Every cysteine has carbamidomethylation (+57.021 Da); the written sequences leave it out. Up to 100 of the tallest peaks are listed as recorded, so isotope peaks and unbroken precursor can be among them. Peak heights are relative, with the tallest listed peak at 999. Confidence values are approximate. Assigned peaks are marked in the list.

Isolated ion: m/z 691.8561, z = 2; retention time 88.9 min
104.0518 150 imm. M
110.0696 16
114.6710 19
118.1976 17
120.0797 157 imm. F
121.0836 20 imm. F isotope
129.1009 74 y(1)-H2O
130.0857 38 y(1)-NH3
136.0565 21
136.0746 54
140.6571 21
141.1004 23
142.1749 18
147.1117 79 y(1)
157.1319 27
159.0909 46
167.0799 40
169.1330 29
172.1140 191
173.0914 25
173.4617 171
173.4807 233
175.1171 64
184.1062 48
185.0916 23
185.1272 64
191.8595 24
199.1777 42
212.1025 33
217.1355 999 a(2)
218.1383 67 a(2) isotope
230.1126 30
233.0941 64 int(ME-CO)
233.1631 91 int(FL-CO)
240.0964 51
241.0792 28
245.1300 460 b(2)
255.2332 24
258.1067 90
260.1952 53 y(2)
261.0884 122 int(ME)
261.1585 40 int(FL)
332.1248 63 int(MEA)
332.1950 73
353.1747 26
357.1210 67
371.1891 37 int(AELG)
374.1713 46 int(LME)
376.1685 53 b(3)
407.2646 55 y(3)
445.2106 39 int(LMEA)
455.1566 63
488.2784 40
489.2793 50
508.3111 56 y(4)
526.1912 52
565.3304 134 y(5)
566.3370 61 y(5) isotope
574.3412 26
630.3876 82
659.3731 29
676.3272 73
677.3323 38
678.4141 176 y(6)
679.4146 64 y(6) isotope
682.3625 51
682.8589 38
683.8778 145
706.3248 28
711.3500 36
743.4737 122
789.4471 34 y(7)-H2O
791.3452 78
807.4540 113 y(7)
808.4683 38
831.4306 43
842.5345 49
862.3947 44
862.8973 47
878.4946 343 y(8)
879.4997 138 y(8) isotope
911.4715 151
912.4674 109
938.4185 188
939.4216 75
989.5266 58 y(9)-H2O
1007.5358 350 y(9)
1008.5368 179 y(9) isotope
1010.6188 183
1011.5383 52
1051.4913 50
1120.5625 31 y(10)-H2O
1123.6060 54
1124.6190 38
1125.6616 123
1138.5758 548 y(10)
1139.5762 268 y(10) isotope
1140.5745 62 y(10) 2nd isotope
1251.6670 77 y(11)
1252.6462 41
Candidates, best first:
1) MLMEAELGTFLK (0.99)
Mods: none | Monoisotopic mass: 1381.6985 Da | Share of listed intensity explained: 58% | Bonds covered: 11 of 11 | Stretches of unproven order: none

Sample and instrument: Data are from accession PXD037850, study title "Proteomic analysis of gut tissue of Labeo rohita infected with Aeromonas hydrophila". Source organism: Labeo rohita. Conditions of this sample: material: intestine tissue; treatment: vehicle (PBS injection); time: 48 hours post infection. Digestion was done with trypsin. Data were collected with HCD fragmentation on Orbitrap Fusion.